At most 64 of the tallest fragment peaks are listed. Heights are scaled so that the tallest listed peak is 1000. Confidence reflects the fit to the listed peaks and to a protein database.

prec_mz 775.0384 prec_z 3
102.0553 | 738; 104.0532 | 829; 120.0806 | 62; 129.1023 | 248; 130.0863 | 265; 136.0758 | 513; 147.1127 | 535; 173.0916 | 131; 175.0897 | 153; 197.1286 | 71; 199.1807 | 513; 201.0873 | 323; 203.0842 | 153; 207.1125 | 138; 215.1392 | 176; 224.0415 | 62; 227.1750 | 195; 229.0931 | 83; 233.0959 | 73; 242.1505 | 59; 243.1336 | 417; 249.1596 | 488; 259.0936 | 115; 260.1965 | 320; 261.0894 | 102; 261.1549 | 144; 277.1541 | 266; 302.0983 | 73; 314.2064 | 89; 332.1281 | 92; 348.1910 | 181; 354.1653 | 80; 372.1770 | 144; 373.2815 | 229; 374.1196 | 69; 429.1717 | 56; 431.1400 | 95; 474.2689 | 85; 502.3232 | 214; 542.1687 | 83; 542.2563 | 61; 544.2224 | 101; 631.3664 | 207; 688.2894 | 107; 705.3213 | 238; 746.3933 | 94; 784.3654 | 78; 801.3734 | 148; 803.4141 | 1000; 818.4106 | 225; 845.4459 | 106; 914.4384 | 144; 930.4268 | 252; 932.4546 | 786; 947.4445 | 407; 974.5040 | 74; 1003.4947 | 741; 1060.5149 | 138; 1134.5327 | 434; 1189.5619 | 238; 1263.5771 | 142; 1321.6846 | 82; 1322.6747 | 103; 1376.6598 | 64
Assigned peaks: 147.11 (y1 +K); 260.20 (y2 +L); 373.28 (y3 +L); 502.32 (y4 +E); 631.37 (y5 +E); 746.39 (y6 +D); 803.41 (y7 +G); 932.45 (y8 +E); 1003.49 (y9 +A); 1134.53 (y10 +M); 1263.58 (y11 +E); 1376.66 (y12 +I); 277.15 (b2 +YL); 348.19 (b3 +A); 705.32 (b6 +ENN); 818.41 (b7 +I); 947.44 (b8 +E); 1189.56 (b10 +IE); 129.10 (y1-H2O); 130.09 (y1-NH3); 914.44 (y8-H2O); 688.29 (b6-NH3); 801.37 (b7-NH3); 930.43 (b8-NH3); 249.16 (a2); 173.09 (int(AE-CO)); 175.09 (int(MA-CO)); 199.18 (int(LL-CO)); 201.09 (int(AE)); 203.08 (int(MA)); 215.14 (int(IE-CO)); 227.18 (int(LL)); 229.09 (int(NN)); 233.10 (int(EM-CO)); 243.13 (int(IE)); 259.09 (int(EE)); 261.09 (int(EM)); 302.10 (int(EGD)); 332.13 (int(EMA)); 354.17 (int(EIE-H2O)); 372.18 (int(EIE)); 374.12 (int(DEE)); 429.17 (int(AENN)); 431.14 (int(EGDE)); 102.06 (imm E); 104.05 (imm M); 136.08 (imm Y)
Assignment: YLAENNIEIEMAEGDEELLK - confident, 99%
Modified residues: none; Elemental formula: C100H159N23O38S; Calculated monoisotopic mass: 2322.0937 Da; Bonds covered: 16 of 19; Protein match: Aryl-phospho-beta-D-glucosidase BglH (bglH, P40740); Species: Bacillus subtilis

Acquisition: Sample from Bacillus subtilis subsp. subtilis str. 168. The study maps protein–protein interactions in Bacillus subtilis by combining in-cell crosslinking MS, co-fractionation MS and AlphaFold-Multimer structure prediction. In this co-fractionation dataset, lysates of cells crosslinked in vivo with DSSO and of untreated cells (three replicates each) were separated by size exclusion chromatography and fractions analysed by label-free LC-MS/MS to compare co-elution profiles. The sample: strain: 168. Cleavage enzyme: trypsin. Spectra were acquired on Q Exactive.